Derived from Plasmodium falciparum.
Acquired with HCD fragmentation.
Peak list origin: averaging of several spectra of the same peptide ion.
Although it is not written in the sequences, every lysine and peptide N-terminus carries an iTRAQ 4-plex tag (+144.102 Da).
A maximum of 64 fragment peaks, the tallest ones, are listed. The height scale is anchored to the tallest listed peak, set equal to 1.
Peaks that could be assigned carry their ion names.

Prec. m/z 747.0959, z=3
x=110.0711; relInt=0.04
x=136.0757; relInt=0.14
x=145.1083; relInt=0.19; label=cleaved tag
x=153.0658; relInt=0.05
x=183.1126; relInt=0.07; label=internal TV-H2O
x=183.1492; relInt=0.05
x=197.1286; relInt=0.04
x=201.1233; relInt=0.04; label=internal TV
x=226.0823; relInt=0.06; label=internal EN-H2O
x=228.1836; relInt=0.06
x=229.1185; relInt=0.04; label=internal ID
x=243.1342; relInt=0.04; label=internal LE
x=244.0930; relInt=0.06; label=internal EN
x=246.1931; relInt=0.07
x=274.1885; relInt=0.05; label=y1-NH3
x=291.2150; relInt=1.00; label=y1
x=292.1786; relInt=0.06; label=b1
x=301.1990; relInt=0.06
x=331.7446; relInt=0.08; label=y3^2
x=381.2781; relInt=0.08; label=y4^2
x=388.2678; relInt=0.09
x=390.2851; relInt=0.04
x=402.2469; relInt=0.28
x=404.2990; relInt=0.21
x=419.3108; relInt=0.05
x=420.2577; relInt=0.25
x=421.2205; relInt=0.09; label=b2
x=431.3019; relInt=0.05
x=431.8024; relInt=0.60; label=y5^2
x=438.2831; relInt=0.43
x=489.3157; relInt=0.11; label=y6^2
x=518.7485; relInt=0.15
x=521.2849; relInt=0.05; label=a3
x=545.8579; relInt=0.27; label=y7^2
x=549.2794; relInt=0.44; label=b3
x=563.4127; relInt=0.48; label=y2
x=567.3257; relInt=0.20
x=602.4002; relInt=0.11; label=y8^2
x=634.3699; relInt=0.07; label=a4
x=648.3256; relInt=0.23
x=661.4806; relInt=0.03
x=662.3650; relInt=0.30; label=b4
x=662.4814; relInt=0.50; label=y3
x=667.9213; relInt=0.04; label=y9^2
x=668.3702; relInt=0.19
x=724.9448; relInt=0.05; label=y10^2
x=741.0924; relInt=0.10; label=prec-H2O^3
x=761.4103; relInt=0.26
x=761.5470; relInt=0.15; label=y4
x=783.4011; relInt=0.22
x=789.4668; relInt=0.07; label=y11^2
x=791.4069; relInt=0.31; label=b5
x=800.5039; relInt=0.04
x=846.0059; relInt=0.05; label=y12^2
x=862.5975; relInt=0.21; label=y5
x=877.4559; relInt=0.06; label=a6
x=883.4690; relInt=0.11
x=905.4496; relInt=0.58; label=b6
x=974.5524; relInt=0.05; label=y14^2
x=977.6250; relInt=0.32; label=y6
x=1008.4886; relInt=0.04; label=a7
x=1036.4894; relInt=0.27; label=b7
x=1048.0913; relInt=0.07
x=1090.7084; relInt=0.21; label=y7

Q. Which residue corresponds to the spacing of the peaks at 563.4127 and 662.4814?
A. The gap is 99.0687, which matches valine (V), residue mass 99.0684.

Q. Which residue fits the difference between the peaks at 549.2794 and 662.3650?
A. It works out to 113.0856, which fits leucine or isoleucine (L/I) (residue mass 113.0841).

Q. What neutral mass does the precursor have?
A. The value is 2238.266 Da, the product of (m/z − 1.00728) and 3.

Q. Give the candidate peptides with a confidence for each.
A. FEQLENMIIDTVVKK (confidence 99%)